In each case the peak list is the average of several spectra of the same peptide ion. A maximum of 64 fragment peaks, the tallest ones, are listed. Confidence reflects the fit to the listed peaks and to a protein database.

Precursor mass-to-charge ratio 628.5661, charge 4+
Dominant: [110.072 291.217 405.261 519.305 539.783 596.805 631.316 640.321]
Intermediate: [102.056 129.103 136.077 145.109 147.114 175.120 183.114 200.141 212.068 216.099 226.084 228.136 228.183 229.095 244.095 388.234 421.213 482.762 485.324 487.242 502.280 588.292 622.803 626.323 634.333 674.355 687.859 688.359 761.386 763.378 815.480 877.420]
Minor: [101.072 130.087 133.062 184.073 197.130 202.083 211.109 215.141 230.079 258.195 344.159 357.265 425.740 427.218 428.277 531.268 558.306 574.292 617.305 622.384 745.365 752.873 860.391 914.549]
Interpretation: (+144.10)-LVQHNNNNNSIELNEDNNK(+144.10), 99%
Calculated mass: 2510.2353 Da; Explained intensity: 75%; Order taken from the database: I11-E12
Fragment assignments: [(631.316, "b10-H2O++"), (291.217, "y1+"), (640.321, "b10++"), (596.805, "b9++"), (519.305, "y3+"), (405.261, "y2+"), (110.072, "immonium H"), (539.783, "b8++"), (634.333, "y4+"), (228.136, "internal VQ"), (145.109, "intact tag"), (102.056, "immonium E"), (588.292, "b9-NH3++"), (485.324, "b3+"), (482.762, "b7++"), (761.386, "b12++"), (877.420, "y6+"), (229.095, "internal NN"), (502.280, "y3-NH3+"), (763.378, "y5+"), (216.099, "internal NE-CO"), (688.359, "b11-H2O++ isotope"), (244.095, "internal NE"), (687.859, "b11-H2O++"), (487.242, "y7-NH3++"), (200.141, "internal VQ-CO"), (388.234, "y2-NH3+"), (226.084, "internal NE-H2O"), (617.305, "y4-NH3+"), (622.384, "b4+"), (230.079, "internal DN"), (745.365, "y5-H2O+"), (425.740, "b6++"), (258.195, "b1+"), (860.391, "y6-NH3+"), (752.873, "b12-NH3++"), (531.268, "b8-NH3++"), (101.072, "immonium Q"), (202.083, "internal NS"), (184.073, "internal NS-H2O"), (357.265, "b2+")]

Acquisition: The analysed material came from Plasmodium falciparum. The data were collected using HCD fragmentation.